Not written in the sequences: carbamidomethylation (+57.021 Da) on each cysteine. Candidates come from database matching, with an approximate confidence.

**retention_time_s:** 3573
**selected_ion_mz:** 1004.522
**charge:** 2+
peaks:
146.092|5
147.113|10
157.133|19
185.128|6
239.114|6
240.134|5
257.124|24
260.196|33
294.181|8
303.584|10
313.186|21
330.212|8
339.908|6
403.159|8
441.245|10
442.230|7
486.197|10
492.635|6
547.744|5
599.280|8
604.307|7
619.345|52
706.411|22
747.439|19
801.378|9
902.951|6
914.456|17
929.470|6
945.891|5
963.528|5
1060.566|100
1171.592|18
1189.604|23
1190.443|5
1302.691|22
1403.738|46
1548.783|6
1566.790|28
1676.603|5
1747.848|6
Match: ALQQYTLEPSEKPFDLK isolated at M+1 [probable]
Modified residues: none
Chemical formula: C92H143N21O29
Share of listed intensity explained: 75%
Bonds covered: 11 of 16
From protein: Coatomer subunit gamma-1 (COPG1, Q9Y678)
Observed mass: 2007.029 Da (M+1 peak)
Marked peaks: 147.113 is y1; 157.133 is a2; 185.128 is b2; 257.124 is internal-QQ; 260.196 is y2; 313.186 is b3; 441.245 is b4; 442.230 is internal-PSEK; 604.307 is b5; 619.345 is y5; 747.439 is y6; 902.951 is y15-H2O^2; 929.470 is b8-H2O; 1060.566 is y9; 1171.592 is y10-H2O; 1189.604 is y10; 1302.691 is y11; 1403.738 is y12; 1548.783 is y13-H2O; 1566.790 is y13; 1747.848 is b15

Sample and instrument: Sample organism: Homo sapiens. Experimental condition: strain: primary adipose-derived stem cells; medium: StemPro E8 serum- and albumin-free medium; time: 24 h preconditioning; method: nanoUPLC C18 reversed phase, Q Exactive Plus, positive mode, label-free. Digested with trypsin. Frag. method: HCD.